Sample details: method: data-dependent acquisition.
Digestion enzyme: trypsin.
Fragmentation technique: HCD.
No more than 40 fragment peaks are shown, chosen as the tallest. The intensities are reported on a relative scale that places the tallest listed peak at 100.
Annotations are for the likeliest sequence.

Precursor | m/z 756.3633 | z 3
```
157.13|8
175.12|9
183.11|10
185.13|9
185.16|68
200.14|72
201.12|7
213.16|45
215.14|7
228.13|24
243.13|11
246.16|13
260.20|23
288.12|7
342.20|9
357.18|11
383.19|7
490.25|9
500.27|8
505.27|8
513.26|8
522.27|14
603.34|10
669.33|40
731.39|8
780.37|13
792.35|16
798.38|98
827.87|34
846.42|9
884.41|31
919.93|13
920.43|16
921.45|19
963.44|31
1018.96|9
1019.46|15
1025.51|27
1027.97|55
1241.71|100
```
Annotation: 260.20: y2 +LK, 490.25: y4 +DD, 603.34: y5 +I, 846.42: y8 +GAD, 792.35: y14++, 827.87: y15++ +A, 884.41: y16++ +I, 919.93: y17++ +A, 963.44: y18++ +S, 1027.97: y19++ +E, 213.16: b2 +VL, 342.20: b3 +E, 500.27: b5 +SA, 1018.96: y19-H2O++, 1019.46: y19-NH3++, 185.16: a2, 157.13: int. AI-CO, 185.13: int. AI, 215.14: int. LE-CO, 243.13: int. LE, 288.12: int. ESA, 357.18: int. GADI, 920.43: y17++ isotope
Match: VLESAIANAEH[Carbamidomethyl]NDGADIDDLK, probability 0.40; VLESAIANAE[Carbamidomethyl]HNDGADIDDLK, probability 0.15; VLESAIANAEHND[Carbamidomethyl]GADIDDLK, probability 0.15; VLESAIANAEHNDGAD[Carbamidomethyl]IDDLK, probability 0.05
The peaks do not settle the modification site.